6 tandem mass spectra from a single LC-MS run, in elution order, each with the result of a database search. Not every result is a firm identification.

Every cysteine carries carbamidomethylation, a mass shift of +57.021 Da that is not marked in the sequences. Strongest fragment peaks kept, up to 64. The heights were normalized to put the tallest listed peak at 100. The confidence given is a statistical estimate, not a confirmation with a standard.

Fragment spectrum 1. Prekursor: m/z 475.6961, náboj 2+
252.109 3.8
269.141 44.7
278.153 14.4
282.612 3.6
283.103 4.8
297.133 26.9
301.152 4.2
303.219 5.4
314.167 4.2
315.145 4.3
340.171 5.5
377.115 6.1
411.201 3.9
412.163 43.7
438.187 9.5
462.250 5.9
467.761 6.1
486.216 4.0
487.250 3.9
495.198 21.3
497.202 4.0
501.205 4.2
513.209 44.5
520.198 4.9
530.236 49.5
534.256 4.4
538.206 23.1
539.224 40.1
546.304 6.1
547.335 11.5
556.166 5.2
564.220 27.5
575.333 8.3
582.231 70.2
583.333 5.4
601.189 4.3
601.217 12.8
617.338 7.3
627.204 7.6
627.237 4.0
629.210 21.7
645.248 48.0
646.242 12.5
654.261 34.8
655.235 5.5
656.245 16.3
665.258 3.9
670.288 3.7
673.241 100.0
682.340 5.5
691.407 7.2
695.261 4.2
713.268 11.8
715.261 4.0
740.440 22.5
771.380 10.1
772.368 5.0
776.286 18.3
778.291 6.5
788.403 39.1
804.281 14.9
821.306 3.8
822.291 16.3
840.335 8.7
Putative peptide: no reliable match

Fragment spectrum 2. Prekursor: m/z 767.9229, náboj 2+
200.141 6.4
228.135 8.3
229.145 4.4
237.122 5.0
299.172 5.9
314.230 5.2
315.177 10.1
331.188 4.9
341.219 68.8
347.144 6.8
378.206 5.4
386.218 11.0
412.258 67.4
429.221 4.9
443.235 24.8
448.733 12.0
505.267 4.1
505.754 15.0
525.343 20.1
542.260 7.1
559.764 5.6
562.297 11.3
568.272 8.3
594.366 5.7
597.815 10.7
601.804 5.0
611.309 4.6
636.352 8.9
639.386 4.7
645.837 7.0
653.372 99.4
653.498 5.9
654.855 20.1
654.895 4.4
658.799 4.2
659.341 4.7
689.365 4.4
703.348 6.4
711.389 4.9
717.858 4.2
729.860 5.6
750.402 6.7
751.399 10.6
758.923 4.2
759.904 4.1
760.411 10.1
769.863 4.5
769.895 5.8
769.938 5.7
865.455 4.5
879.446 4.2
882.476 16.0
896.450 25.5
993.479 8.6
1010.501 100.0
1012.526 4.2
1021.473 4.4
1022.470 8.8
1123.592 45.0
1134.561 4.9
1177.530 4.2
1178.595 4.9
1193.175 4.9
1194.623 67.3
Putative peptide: unassigned

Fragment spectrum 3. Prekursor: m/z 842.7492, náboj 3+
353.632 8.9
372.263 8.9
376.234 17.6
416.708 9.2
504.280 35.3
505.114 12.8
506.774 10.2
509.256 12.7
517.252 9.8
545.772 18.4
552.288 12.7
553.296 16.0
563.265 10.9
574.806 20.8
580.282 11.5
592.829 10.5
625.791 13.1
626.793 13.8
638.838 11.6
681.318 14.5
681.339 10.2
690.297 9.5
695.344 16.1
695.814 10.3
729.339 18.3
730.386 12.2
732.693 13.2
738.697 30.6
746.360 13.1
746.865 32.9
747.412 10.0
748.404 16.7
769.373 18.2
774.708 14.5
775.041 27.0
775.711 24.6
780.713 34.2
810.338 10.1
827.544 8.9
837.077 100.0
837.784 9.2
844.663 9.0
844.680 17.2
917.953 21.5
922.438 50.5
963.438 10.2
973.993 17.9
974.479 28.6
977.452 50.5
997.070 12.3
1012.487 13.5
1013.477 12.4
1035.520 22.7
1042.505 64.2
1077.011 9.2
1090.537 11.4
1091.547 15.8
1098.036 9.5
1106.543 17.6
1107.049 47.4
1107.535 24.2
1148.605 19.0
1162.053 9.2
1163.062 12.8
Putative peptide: no confident match

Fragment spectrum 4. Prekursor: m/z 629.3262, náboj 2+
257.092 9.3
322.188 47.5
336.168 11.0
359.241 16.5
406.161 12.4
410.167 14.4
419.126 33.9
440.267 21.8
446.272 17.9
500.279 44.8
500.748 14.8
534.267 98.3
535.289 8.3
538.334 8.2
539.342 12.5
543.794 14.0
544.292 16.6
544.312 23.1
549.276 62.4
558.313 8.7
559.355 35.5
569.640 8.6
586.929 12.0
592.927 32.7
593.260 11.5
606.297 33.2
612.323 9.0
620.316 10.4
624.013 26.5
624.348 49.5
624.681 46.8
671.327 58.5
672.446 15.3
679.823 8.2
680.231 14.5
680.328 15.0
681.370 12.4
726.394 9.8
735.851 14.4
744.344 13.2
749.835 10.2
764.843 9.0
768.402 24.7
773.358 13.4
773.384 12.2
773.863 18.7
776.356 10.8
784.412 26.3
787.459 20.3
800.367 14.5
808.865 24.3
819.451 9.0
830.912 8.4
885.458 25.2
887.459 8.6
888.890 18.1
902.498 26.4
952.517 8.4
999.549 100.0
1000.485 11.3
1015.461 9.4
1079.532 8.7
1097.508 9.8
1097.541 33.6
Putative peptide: NGSPDDLISAIR [0.99]
Labelled peaks:
999.549: y9
500.279: y9++
559.355: y5
902.498: y8
885.458: y8-NH3
787.459: y7
446.272: y4
544.292: y10++ iso1
359.241: y3
672.446: y6
543.794: y10++
620.316: prec-H2O++
535.289: y10-NH3++

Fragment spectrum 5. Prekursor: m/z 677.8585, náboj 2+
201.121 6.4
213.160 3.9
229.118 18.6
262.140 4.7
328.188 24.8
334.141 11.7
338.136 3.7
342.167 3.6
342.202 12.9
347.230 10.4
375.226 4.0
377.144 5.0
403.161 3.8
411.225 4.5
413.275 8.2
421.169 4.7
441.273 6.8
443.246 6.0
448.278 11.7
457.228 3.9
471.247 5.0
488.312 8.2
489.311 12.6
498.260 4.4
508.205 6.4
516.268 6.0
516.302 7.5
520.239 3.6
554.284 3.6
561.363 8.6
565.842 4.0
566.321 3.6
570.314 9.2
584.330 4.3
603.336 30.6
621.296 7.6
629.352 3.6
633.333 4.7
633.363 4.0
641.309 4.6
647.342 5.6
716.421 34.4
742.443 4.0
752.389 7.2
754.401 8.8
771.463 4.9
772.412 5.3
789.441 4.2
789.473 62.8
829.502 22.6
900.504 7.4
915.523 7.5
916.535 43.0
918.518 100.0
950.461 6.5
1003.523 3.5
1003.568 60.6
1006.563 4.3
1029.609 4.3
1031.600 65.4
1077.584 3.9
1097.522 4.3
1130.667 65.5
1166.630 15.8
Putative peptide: no reliable match

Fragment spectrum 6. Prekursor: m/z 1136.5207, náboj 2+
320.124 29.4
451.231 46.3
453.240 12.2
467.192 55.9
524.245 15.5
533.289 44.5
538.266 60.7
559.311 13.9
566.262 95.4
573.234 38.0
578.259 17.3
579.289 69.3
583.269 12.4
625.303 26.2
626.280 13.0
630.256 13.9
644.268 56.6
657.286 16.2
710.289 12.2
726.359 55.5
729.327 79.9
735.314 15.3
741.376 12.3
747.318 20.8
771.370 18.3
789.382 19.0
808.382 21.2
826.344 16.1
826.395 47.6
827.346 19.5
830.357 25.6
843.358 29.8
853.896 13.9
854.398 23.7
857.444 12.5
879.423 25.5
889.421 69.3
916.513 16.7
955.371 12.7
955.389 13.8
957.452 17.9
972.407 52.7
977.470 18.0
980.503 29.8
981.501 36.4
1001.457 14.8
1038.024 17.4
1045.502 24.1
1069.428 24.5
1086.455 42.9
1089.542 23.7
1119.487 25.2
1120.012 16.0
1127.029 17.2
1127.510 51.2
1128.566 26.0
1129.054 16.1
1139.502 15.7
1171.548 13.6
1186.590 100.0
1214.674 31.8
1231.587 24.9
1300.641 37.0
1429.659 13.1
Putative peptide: unknown

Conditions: The analysed material came from Adineta vaga. Sample conditions: material: whole animal soluble protein extract. Protein cleavage by trypsin. Which instrument? timsTOF Pro.